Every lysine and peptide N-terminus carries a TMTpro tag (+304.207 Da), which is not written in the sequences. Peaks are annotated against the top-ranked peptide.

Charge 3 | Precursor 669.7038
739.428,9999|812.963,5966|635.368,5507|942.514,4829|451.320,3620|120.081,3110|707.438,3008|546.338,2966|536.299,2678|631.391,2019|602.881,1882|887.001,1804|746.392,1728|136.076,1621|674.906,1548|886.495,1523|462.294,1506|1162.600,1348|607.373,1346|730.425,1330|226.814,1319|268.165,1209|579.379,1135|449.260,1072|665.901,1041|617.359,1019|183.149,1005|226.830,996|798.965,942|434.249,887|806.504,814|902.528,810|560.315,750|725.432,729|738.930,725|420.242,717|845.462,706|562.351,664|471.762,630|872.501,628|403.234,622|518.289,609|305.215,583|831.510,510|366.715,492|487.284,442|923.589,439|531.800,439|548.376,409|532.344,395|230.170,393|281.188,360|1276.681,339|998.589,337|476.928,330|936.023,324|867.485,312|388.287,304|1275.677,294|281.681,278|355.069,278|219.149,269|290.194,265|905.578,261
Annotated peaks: 560.315 -> y5, 746.392 -> y6 +W, 845.462 -> y7 +V, 942.514 -> y8 +P, 471.762 -> y8(2+), 1162.600 -> y10 +GY, 1275.677 -> y11 +I, 536.299 -> b3 +GSS, 635.368 -> b4 +V, 902.528 -> b7 +PIG, 518.289 -> b3-H2O, 617.359 -> b4-H2O, 607.373 -> a4, 268.165 -> internal-PIG, 136.076 -> imm. Y, 305.215 -> whole tag, 1276.681 -> y11 M+1
ID: GSSVPIGYPVWNTGLR
ID confidence: 99%
Modifications: only the fixed ones
Molecular formula: C86[13C]7H144N22[15N]2O25
Calculated mass: 2006.0910 Da
Explained intensity: 30%
Bond coverage: 9 of 15
Observed mass: 2006.090 Da

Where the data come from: Digestion: trypsin. Run on Orbitrap Fusion Lumos.